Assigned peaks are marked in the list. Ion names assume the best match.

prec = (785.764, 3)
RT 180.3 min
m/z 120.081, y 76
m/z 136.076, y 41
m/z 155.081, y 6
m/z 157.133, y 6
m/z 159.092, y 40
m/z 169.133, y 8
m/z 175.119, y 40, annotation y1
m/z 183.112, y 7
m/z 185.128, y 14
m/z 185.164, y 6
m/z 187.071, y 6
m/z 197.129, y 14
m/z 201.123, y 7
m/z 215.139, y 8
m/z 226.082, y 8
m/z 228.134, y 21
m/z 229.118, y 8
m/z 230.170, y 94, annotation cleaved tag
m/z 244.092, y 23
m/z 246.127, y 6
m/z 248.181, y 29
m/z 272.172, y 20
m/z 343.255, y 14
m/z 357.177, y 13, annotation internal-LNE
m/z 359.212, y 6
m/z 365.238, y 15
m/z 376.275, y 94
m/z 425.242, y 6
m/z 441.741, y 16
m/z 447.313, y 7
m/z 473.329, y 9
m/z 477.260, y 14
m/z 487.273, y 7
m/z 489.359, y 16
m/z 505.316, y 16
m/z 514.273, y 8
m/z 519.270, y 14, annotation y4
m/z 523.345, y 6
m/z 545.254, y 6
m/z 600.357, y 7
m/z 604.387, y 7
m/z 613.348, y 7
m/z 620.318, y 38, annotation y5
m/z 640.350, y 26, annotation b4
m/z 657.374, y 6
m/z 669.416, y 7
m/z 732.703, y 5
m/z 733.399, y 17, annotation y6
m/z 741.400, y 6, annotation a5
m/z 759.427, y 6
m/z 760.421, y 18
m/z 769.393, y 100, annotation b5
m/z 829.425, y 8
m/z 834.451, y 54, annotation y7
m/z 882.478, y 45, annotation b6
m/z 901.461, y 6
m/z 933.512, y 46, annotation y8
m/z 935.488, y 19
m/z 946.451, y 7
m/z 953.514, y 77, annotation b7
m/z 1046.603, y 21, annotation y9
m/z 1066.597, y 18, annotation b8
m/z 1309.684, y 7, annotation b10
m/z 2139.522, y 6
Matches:
1. [+229.1629]-PPSEELALNELVTLTC[+57.0215]LAR (99%)
Mods: a TMT 6/10/11-plex tag on the N-terminus and carbamidomethylation on C16; Calculated monoisotopic mass: 2354.2718 Da; Bond coverage: 12 of 18; Order not fixed by the main ion series: P1-E4, N9-E10, C16-A18

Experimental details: Organism(s): Homo sapiens. Experimental condition: material: lung tissue; clinical group: never-smoker lung adenocarcinoma without EGFR or ALK alteration; extract: tryptic peptides, high-pH reversed-phase fraction, global proteome; fraction: 20. Proteins were subjected to digestion with trypsin. Fragmentation was carried out by HCD, with Q Exactive as the instrument.